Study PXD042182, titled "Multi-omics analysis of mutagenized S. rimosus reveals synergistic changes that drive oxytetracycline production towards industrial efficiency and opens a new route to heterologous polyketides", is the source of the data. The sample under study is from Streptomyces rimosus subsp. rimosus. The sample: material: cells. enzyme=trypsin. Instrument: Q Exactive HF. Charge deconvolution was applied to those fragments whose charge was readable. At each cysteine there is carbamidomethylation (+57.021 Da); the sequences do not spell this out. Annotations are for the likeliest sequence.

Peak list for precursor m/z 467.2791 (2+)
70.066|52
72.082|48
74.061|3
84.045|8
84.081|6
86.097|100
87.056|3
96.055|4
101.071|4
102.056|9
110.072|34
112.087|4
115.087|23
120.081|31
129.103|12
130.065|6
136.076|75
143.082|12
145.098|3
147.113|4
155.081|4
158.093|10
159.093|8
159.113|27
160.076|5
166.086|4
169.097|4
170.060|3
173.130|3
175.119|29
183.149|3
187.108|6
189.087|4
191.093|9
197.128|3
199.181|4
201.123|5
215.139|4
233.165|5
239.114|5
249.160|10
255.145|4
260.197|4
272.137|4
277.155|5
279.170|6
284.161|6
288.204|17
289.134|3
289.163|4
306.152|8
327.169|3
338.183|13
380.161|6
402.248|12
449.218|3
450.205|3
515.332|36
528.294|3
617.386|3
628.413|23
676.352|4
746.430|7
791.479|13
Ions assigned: {"86.097": "imm L/I", "87.056": "imm N", "112.087": "imm R-NH3", "115.087": "a2", "136.076": "imm Y", "143.082": "b2", "158.093": "y1-NH3", "175.119": "y1", "249.160": "int. YL-CO", "272.137": "y2-NH3", "277.155": "int. YL", "289.163": "y2", "402.248": "y3", "515.332": "y4", "628.413": "y5", "791.479": "y6"}
Interpretation: AAYLLLNR (confidence 99%)
Chemical formula: C43H72N12O11
Precursor mass error: -0.8 ppm
Bond coverage: 6 of 7
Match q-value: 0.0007
Species: Streptomyces rimosus
Neutral mass: 932.544 Da
Residues the ladder does not order: none